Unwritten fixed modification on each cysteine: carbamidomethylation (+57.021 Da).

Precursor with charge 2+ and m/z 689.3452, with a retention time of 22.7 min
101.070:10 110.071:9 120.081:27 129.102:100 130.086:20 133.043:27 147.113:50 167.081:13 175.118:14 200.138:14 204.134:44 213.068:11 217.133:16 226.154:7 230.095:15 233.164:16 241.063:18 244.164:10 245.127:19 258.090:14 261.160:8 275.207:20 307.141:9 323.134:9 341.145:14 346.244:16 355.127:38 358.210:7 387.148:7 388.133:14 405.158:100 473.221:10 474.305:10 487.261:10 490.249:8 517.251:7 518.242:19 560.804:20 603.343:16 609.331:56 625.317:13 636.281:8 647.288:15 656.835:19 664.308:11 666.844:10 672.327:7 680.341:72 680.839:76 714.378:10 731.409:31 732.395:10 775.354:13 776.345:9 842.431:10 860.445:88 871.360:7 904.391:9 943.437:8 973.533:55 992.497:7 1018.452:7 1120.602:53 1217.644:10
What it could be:
- CPFLEQEQAKK (high)
Modified residues: only the fixed ones; Elemental formula: C60H96N16O19S; Mass error: +0.0 ppm; Intensity explained: 76%; Bond coverage: 10 of 10
Annotation:
101.070 10 imm(Q)
110.071 9 unknown
120.081 27 imm(F)
129.102 100 y1-H2O
130.086 20 y1-NH3
133.043 27 a1
147.113 50 y1
167.081 13 unknown
175.118 14 unknown
200.138 14 int AK
204.134 44 unknown
213.068 11 unknown
217.133 16 int PF-CO
226.154 7 unknown
230.095 15 a2
233.164 16 int FL-CO
241.063 18 unknown
244.164 10 unknown
245.127 19 int PF
258.090 14 b2
261.160 8 int FL
275.207 20 y2
307.141 9 unknown
323.134 9 unknown
341.145 14 unknown
346.244 16 y3
355.127 38 unknown
358.210 7 int PFL
387.148 7 b3-H2O
388.133 14 unknown
405.158 100 b3
473.221 10 unknown
474.305 10 y4
487.261 10 y8^2
490.249 8 a4
517.251 7 unknown
518.242 19 b4
560.804 20 y9^2
603.343 16 y5
609.331 56 y10^2
625.317 13 unknown
636.281 8 unknown
647.288 15 b5
656.835 19 unknown
664.308 11 unknown
666.844 10 unknown
672.327 7 unknown
680.341 72 precursor-H2O^2
680.839 76 precursor-NH3^2
714.378 10 y6-NH3
731.409 31 y6
732.395 10 unknown
775.354 13 b6
776.345 9 unknown
842.431 10 y7-H2O
860.445 88 y7
871.360 7 unknown
904.391 9 b7
943.437 8 unknown
973.533 55 y8
992.497 7 unknown
1018.452 7 unknown
1120.602 53 y9
1217.644 10 y10

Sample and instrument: The sample: run type: standard. Frag. method: HCD. No biological sample was used; the peptides were synthesised.